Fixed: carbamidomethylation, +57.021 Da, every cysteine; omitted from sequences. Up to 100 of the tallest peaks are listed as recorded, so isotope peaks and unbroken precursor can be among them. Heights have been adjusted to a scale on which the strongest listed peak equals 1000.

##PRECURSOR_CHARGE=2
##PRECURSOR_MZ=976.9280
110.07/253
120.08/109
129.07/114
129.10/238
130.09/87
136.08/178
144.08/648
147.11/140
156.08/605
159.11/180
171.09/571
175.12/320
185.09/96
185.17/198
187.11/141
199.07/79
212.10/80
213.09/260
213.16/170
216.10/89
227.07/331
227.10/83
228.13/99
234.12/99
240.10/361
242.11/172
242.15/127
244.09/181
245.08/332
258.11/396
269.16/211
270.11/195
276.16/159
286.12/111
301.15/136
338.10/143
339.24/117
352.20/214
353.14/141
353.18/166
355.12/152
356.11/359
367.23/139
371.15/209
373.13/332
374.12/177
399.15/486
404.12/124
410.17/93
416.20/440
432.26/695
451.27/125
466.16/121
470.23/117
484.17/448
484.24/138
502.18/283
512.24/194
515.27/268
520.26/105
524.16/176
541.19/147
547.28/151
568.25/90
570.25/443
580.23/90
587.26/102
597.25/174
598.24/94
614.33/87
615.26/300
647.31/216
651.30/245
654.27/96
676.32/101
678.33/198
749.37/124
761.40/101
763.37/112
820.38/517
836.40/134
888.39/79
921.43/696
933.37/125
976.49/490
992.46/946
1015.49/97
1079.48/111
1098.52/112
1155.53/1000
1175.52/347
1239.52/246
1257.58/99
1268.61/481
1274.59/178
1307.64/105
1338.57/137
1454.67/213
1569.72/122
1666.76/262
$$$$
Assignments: 156.08 is y1 | 269.16 is y2 | 416.20 is y3 | 515.27 is y4 | 678.33 is y5 | 749.37 is y6 | 836.40 is y7 | 1079.48 is y9 | 1239.52 is y10 | 1338.57 is y11 | 245.08 is b2 | 374.12 is b3 | 502.18 is b4 | 615.26 is b5 | 352.20 is y3-64 | 451.27 is y4-64 | 614.33 is y5-64 | 1015.49 is y9-64 | 1175.52 is y10-64 | 1274.59 is y11-64 | 227.07 is b2-18 | 356.11 is b3-18 | 484.17 is b4-18 | 597.25 is b5-18 | 598.24 is b5-17 | 587.26 is a5 | 355.12 is internal-DEQ-18 | 373.13 is internal-DEQ | 404.12 is internal-CDQ | 410.17 is internal-YVM[+15.9949] | 110.07 is imm. H | 136.08 is imm. Y
Candidates, best first:
* EDEQLVCDQSAYVM[+15.9949]LH (0.90)
Theoretical neutral mass: 1951.8292 Da
Precursor error: +6.3 ppm
Bond coverage: 13 of 15
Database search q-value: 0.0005
Precursor neutral mass: 1951.841 Da
Termini: one end was not made by the enzyme
Order not fixed by the main ion series: E1-D2, D8-Q9

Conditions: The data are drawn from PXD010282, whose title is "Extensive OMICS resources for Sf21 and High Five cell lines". Species listed for the study: Spodoptera frugiperda and Trichoplusia ni. Sample conditions: strain: Sf21; material: cells; extract: tryptic peptides, high pH reversed-phase prefractionated; method: MaxQuant Andromeda peak list, HCD FTMS. Protease used: trypsin. Fragment peaks have been charge-reduced to 1+ wherever their charge could be determined.